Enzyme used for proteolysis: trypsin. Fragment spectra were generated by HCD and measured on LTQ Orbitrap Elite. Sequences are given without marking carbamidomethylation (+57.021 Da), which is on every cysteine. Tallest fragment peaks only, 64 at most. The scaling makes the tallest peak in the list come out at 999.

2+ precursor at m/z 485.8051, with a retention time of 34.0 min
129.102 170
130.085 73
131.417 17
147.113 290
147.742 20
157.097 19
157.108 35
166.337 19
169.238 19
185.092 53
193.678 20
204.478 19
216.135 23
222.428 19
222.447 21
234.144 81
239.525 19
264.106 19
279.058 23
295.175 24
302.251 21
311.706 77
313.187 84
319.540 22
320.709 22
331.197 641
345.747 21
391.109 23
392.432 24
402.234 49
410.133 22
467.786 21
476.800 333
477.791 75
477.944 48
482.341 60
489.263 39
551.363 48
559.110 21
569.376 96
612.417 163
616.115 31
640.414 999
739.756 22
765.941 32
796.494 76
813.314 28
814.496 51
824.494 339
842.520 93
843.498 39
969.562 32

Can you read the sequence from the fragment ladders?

The neutral mass of the precursor (m/z 485.8051, 2+) is 969.596 Da.

y ladder (C-terminus first), start = water + proton (19.018):
y1 147.113: +128.095 = K
y2 234.144: +87.031 = S
y3 331.197: +97.053 = P
y4 402.234: +71.037 = A
y5 489.263: +87.029 = S
y ion 814.496: +325.233 = an open gap
Intact peptide (MH+) less the final y ion: 156.11 = R

b ladder, starting at 1.007 for a proton, read from the N-terminus:
b ion 482.341: +481.334 = an open gap
b ion 569.376: +87.035 = S
b ion 640.414: +71.038 = A
b ion 824.494: +184.080 = a gap (could be P + S, in either order)
From the last b ion up to MH+ less water: 128.10 = K

Result: R<325.233>SAPSK, incomplete where a mass is shown.

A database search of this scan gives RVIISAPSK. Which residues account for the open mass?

325.233: VII, 325.237 by calculation
Total: 969.597 Da calculated, 969.596 Da from the precursor.

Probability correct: 99%
Interpreted peaks: y1 = 147.11; y2 = 234.14; y3 = 331.20; y4 = 402.23; y5 = 489.26; y8 = 814.50; b4 = 482.34; b5 = 569.38; b6 = 640.41; b6++ = 320.71; b8 = 824.49; y1-H2O = 129.10; y1-NH3 = 130.09; y2-H2O = 216.14; y3-H2O = 313.19; y8-H2O = 796.49; b5-H2O = 551.36; b6-H2O++ = 311.71; a6 = 612.42; precursor-H2O++ = 476.80; internal PS-CO = 157.10; internal PS = 185.09